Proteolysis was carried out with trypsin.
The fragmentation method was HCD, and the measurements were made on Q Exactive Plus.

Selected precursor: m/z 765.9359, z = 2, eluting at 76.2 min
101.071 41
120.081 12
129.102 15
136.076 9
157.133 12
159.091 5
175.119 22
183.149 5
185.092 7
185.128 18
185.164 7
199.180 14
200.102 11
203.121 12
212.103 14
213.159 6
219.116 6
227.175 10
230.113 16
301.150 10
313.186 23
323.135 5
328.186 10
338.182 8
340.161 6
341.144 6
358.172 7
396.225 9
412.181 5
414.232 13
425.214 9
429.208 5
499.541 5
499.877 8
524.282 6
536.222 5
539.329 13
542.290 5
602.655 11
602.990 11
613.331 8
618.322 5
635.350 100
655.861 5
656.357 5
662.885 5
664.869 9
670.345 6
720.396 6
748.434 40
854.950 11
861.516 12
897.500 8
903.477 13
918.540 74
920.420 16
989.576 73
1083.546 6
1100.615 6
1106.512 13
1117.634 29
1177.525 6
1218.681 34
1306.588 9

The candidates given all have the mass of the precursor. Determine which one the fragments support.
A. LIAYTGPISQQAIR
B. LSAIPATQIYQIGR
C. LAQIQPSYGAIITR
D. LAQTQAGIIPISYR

Best fit: D
The b and y ions that match come to 2 for A, 1 for B, 4 for C and 16 for D.

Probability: 0.99
Interpreted peaks: 175.119 [y1], 338.182 [y2], 425.214 [y3], 635.350 [y5], 748.434 [y6], 861.516 [y7], 918.540 [y8], 989.576 [y9], 1117.634 [y10], 1218.681 [y11], 185.128 [b2], 313.186 [b3], 414.232 [b4], 542.290 [b5], 613.331 [b6], 670.345 [b7], 618.322 [y5-NH3], 1100.615 [y10-NH3], 664.869 [y12-H2O^2], 396.225 [b4-H2O], 524.282 [b5-H2O], 157.133 [a2], 199.180 [internal II-CO], 200.102 [internal AQ], 212.103 [internal QT-H2O], 227.175 [internal II], 230.113 [internal QT], 301.150 [internal AQT], 340.161 [internal QTQ-H2O], 358.172 [internal QTQ], 429.208 [internal AQTQ], 101.071 [imm Q], 136.076 [imm Y]